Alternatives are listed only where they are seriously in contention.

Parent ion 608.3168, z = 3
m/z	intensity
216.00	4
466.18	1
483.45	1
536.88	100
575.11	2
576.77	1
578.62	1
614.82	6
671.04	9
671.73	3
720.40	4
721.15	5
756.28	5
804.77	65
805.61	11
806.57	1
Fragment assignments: 216.00 = b2, 536.88 = y13+++, 671.04 = y10++, 720.40 = y11++, 756.28 = y12++, 804.77 = y13++
Candidate peptides:
1. TNPAVIPIEC(+57.02)HYPRR - highly likely
Modified residues: carbamidomethylation on C10; Molecular formula: C80H127N25O22S; Calculated mass: 1821.9308 Da; Precursor error: -1.2 ppm; Share of listed intensity explained: 85%; Protein: Zona pellucida sperm-binding protein 3 (ZP3, P79762); Residues: 143-157; Species: Gallus gallus; Measured neutral mass: 1821.929 Da

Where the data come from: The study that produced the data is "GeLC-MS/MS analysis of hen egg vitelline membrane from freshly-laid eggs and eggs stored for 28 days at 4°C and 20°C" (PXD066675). The sample was obtained from Gallus gallus. Sample conditions: strain: Lohmann Tradition laying hens; material: egg vitelline membrane; time: 28 days storage; treatment: storage at 4 °C. Proteolysis was carried out with trypsin. Tandem mass spectra were obtained on LTQ Orbitrap Velos. The fragment scans are low resolution (about ±0.5 m/z).